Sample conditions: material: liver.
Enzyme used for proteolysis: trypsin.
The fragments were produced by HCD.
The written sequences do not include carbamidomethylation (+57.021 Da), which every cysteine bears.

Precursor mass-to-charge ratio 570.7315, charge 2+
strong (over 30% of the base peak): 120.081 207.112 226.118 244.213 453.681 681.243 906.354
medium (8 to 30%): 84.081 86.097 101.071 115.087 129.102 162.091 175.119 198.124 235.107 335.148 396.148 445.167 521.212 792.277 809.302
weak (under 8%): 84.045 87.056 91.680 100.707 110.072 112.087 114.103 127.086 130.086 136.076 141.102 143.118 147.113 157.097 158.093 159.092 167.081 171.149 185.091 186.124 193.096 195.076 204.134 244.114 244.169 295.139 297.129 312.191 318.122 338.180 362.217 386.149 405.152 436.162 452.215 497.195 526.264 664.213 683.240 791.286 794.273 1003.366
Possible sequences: {"FSPQCGECR": 0.99}
Elemental formula: C45H69N15O16S2 | Theoretical neutral mass: 1139.4488 Da | Precursor mass error: -0.3 ppm | Measured neutral mass: 1139.448 Da | Peptide ends: one end was not made by the enzyme | Order not shown by the fragments: G6-E7
Assignments:
- y7 2+, 453.681
- y5, 681.243
- imm(F), 120.081
- y7, 906.354
- internal PQ, 226.118
- a2, 207.112
- y6, 809.302
- y7-NH3 2+, 445.167
- y4, 521.212
- b2, 235.107
- y2, 335.148
- imm(Q), 101.071
- y6-NH3, 792.277
- internal PQ-CO, 198.124
- y1, 175.119
- y6-H2O 2+, 396.148
- y8 2+, 497.195
- imm(E-H2O), 84.045
- y6 2+, 405.152
- internal PQC, 386.149
- internal SP-CO, 157.097
- y1-NH3, 158.093
- y5-NH3, 664.213
- internal SP, 185.091
- y2-NH3, 318.122
- internal SP-H2O, 167.081
- imm(R-NH3), 112.087
- y6-H2O, 791.286